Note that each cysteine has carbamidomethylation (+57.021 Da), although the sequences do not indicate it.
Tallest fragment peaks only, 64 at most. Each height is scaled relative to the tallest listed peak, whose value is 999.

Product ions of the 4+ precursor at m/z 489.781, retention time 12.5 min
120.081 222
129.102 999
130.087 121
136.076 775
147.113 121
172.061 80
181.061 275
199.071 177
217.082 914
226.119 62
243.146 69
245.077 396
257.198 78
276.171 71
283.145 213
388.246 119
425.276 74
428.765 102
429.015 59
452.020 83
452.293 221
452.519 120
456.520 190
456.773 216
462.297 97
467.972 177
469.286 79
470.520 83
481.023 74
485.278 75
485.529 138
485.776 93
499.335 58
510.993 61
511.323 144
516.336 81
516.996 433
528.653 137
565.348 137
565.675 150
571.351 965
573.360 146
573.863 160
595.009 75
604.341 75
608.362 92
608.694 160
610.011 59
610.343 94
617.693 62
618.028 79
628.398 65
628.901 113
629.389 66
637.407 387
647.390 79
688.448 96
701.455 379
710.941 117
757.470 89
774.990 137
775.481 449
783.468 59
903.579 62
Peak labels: imm. F at 120.081 | y1-H2O at 129.102 | y1-NH3 at 130.087 | imm. Y at 136.076 | y1 at 147.113 | a2 at 217.082 | internal-KN at 243.146 | b2 at 245.077 | internal-KK at 257.198 | internal-FK at 276.171 | y7 2+ at 388.246 | y11 3+ at 425.276 | y14 4+ at 428.765 | y14 4+ iso1 at 429.015 | y8 2+ at 452.293 | y12 3+ at 467.972 | prec-H2O 4+ at 485.278 | prec-NH3 4+ at 485.529 | prec-NH3 4+ iso1 at 485.776 | internal-KKNK at 499.335 | y9 2+ at 516.336 | y13 3+ at 516.996 | y14 3+ at 571.351 | y10 2+ at 573.360 | y10 2+ iso1 at 573.863 | y11-H2O 2+ at 628.398 | y11-NH3 2+ at 628.901 | y11 2+ at 637.407 | y6 at 688.448 | y12 2+ at 701.455 | y7-H2O at 757.470 | y13 2+ at 774.990 | y7 at 775.481 | y8 at 903.579
Match: DEYFKKNKKSAKRSVK - very high, 99%
Modifications: none
Calculated mass: 1955.0952 Da
Matched intensity: 71%
Bond coverage: 10 of 15
From protein: Large ribosomal subunit protein eL6 (LOC113503104, A0A7E5WJ27)
Species: Trichoplusia ni
Specificity: one end was not made by the enzyme
Order not fixed by the main ion series: D1-E2, A11-V15

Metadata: The sample was prepared from Trichoplusia ni. Sample conditions: strain: High Five cells; material: purified recombinant human UBR4/KCMF1/CALM1 complex with copurified insect proteins; extract: HisTrap affinity and size-exclusion purification. Protease used: Asp-N. Mass spectrometer: Orbitrap Exploris 480. Fragmentation method: HCD.